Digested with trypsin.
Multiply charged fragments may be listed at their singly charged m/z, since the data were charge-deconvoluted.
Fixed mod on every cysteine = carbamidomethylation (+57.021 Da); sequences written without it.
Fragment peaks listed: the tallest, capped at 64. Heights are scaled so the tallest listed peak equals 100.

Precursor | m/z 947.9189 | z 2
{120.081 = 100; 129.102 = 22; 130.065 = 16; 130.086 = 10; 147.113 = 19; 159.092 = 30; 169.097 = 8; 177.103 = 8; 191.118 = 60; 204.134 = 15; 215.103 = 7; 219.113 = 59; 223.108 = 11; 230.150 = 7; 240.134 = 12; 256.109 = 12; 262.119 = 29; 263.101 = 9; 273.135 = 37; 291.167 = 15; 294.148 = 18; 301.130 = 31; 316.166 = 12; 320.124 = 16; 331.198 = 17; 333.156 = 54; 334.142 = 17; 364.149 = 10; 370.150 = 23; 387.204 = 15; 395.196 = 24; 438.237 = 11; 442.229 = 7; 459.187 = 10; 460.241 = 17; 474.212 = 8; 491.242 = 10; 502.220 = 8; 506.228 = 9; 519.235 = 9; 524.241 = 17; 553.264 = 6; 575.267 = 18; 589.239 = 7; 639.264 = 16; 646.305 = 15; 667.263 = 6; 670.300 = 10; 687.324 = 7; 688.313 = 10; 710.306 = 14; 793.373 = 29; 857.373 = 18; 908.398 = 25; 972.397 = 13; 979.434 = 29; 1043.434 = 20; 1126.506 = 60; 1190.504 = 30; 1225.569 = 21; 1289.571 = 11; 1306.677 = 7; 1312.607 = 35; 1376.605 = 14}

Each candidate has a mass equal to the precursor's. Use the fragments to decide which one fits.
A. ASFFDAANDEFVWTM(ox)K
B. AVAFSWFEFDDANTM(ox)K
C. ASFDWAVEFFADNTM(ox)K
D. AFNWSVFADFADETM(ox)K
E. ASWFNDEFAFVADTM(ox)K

D, that is, AFNWSVFADFADETM(ox)K. Count of matched b and y ions: 4 for A, 4 for B, 3 for C, 15 for D and 4 for E.

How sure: 0.99
Ion assignments: 120.081 immonium F, 129.102 y1-H2O, 130.086 y1-NH3, 147.113 y1, 159.092 immonium W, 191.118 a2, 219.113 b2, 230.150 y2-CH4SO, 262.119 int(FN), 263.101 int(DF), 273.135 int(NW-CO), 294.148 y2, 301.130 int(NW), 331.198 y3-CH4SO, 333.156 b3, 334.142 int(FAD), 395.196 y3, 460.241 y4-CH4SO, 491.242 a4, 506.228 y4-H2O, 519.235 b4, 524.241 y4, 575.267 y5-CH4SO, 589.239 b5-NH3, 639.264 y5, 646.305 y6-CH4SO, 687.324 b6-H2O, 688.313 b6-NH3, 710.306 y6, 793.373 y7-CH4SO, 857.373 y7, 908.398 y8-CH4SO, 972.397 y8, 979.434 y9-CH4SO, 1043.434 y9, 1126.506 y10-CH4SO, 1190.504 y10, 1225.569 y11-CH4SO, 1289.571 y11, 1312.607 y12-CH4SO, 1376.605 y12